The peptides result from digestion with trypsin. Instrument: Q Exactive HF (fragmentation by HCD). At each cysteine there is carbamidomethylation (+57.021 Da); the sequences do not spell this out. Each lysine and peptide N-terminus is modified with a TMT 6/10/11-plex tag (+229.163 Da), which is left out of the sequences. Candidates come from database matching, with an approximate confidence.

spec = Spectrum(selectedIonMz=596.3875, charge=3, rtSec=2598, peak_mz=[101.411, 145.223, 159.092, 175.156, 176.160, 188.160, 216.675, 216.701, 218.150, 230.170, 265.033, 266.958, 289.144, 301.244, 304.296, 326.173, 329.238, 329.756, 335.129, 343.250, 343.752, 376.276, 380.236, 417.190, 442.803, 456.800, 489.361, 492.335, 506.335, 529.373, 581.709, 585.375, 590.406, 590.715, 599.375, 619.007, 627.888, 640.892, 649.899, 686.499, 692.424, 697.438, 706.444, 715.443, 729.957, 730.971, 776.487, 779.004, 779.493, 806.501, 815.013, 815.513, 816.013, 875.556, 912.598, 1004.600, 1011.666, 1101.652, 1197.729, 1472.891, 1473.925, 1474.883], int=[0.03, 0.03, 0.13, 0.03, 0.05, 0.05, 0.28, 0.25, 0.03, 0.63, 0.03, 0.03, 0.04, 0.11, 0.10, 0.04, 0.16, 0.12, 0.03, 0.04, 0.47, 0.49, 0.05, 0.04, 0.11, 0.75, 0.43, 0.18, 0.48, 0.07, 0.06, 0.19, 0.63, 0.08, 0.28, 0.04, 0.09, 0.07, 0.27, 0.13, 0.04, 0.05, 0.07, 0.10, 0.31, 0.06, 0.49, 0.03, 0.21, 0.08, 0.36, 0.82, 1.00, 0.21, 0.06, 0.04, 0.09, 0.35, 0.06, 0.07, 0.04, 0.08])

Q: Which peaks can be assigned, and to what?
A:
* 159.092 = W immonium
* 230.170 = whole tag
* 301.244 = a1
* 326.173 = internal PEV
* 329.238 = b1
* 343.752 = b2^2
* 376.276 = y1
* 380.236 = y4-NH3^2
* 456.800 = b4^2
* 489.361 = y2
* 506.335 = b5^2
* 590.406 = y3
* 590.715 = parent-NH3^3
* 599.375 = b6^2
* 640.892 = b7-H2O^2
* 649.899 = b7^2
* 686.499 = b2
* 697.438 = b8-H2O^2
* 706.444 = b8^2
* 729.957 = y8^2
* 776.487 = y4
* 875.556 = y5
* 912.598 = b4
* 1004.600 = y6
* 1011.666 = b5
* 1101.652 = y7

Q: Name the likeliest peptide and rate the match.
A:
1) VKPEVWTLK [0.99]

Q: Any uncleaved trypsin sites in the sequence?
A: None.